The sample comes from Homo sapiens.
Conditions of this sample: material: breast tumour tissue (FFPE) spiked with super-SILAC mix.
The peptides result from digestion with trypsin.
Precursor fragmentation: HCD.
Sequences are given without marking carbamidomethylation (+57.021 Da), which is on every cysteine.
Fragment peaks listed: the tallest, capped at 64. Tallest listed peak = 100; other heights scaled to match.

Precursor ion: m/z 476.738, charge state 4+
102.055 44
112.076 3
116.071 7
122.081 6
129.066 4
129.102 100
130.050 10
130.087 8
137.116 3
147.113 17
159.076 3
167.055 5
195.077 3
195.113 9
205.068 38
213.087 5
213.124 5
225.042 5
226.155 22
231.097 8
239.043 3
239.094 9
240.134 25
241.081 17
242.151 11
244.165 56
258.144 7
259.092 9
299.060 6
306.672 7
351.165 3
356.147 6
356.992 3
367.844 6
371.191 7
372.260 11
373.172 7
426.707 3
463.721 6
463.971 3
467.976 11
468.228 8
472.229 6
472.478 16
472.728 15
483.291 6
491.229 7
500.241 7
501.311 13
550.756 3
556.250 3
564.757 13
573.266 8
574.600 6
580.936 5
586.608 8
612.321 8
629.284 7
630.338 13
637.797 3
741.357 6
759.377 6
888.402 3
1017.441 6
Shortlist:
1) KEDKEKEEEEEEKPK [0.99]
PTMs: none; Formula: C79H130N20O34; Matched intensity: 64%; Cleavages seen: 9 of 14; Protein: Caldesmon (CALD1, Q05682); Position in protein: 185-199; Species: Homo sapiens
Explained peaks:
y(1): 147.11
y(2): 244.17
y(3): 372.26
y(4): 501.31
y(5): 630.34
y(6): 759.38
y(14)²⁺: 888.40
b(2): 258.14
b(3): 373.17
b(9)²⁺: 573.27
b(10)²⁺: 637.80
b(14)³⁺: 586.61
y(1)-H2O: 129.10
y(1)-NH3: 130.09
y(2)-H2O: 226.16
y(4)-H2O: 483.29
y(4)-H2O²⁺: 242.15
y(5)-H2O²⁺: 306.67
b(2)-H2O: 240.13
b(3)-NH3: 356.15
b(6)-NH3²⁺: 371.19
b(8)-NH3²⁺: 500.24
b(9)-NH3²⁺: 564.76
b(10)-NH3²⁺: 629.28
prec-H2O⁴⁺: 472.23
prec-NH3⁴⁺: 472.48
Imm-E: 102.06
prec-NH3⁴⁺ iso1: 472.73